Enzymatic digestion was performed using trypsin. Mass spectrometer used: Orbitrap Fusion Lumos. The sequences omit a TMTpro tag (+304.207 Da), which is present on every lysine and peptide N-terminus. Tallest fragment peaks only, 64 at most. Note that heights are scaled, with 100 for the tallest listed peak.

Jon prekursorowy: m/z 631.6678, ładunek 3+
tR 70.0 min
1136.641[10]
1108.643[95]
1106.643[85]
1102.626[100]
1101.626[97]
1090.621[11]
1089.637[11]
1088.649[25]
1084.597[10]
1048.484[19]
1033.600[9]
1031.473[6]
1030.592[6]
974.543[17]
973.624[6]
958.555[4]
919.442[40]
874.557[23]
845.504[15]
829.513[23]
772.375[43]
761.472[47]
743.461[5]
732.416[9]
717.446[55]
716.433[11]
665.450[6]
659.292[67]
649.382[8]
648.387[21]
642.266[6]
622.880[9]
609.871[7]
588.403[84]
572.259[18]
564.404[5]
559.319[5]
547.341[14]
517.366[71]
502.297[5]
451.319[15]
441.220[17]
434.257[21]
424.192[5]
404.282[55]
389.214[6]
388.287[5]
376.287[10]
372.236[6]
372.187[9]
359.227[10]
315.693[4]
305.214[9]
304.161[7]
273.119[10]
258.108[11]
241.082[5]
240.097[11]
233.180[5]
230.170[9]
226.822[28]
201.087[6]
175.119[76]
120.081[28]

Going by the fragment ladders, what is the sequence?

The precursor has m/z 631.6678 and charge 3+, which gives a neutral mass of 1891.982 Da.

y-ion ladder, read starting at the C-terminus, from H2O plus a proton (19.018):
y1 175.119: +156.101 = R
y2 304.161: +129.042 = E
y3 441.220: +137.059 = H
y4 572.259: +131.039 = M
y5 659.292: +87.033 = S
y6 772.375: +113.083 = L/I
y7 919.442: +147.067 = F
y8 1048.484: +129.042 = E
Mass difference, last y ion to MH+: 844.50 = a stretch of undetermined residues

b series read N-terminus first; origin at a proton (1.007):
b1 404.282: +403.275 = V with the terminal +304.21
b2 517.366: +113.084 = L/I
b3 588.403: +71.037 = A
b4 717.446: +129.043 = E
b5 845.504: +128.058 = Q
b6 974.543: +129.039 = E

The matched peptide reads VLAEQEFLSMHER and has a calculated mass of 1891.979 Da. The mass differences alone cannot distinguish L from I.

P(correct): 0.99
Matched peaks:
120.081	immonium F
175.119	y1+
201.087	internal AE
240.097	internal EQ-H2O
258.108	internal EQ
304.161	y2+
305.214	intact tag
376.287	a1+
404.282	b1+
424.192	y3-NH3+
441.220	y3+
517.366	b2+
572.259	y4+
588.403	b3+
642.266	y5-NH3+
659.292	y5+
717.446	b4+
772.375	y6+
845.504	b5+
919.442	y7+
974.543	b6+
1048.484	y8+